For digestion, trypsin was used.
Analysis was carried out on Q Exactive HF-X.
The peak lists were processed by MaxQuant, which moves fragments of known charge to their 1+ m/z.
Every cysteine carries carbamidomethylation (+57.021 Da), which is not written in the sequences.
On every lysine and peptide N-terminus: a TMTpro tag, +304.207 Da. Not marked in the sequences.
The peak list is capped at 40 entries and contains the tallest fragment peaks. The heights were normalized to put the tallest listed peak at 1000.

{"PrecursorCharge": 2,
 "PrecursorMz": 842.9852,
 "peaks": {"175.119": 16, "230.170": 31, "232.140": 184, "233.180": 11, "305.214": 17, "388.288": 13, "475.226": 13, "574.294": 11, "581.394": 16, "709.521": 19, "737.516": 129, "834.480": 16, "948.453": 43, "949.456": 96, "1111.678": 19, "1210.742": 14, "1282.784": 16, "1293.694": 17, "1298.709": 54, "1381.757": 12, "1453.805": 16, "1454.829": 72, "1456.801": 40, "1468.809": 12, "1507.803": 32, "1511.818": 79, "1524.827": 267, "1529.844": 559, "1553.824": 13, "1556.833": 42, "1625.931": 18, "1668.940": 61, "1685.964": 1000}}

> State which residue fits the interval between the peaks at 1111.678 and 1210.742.
Difference 99.064, in line with valine (V) (residue mass 99.068).

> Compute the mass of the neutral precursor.
Taking the proton mass 1.00728 off the m/z and then multiplying by 2 gives 1683.956 Da.

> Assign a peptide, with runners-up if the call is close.
KPYNVAGDGR
Match confidence: very strong, 99%
Other contenders: nothing close

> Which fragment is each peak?
y2 at 232.140 | b1 at 737.516 | y9 at 948.453 | a1 at 709.521 | b4 at 1111.678 | cleaved tag at 305.214 | y1 at 175.119 | b5 at 1210.742 | y5 at 475.226 | y6 at 574.294

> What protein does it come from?
Titin (TTN, A0A9F5I8Y1), residues 28271 to 28280.

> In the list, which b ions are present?
b1, b4 and b5.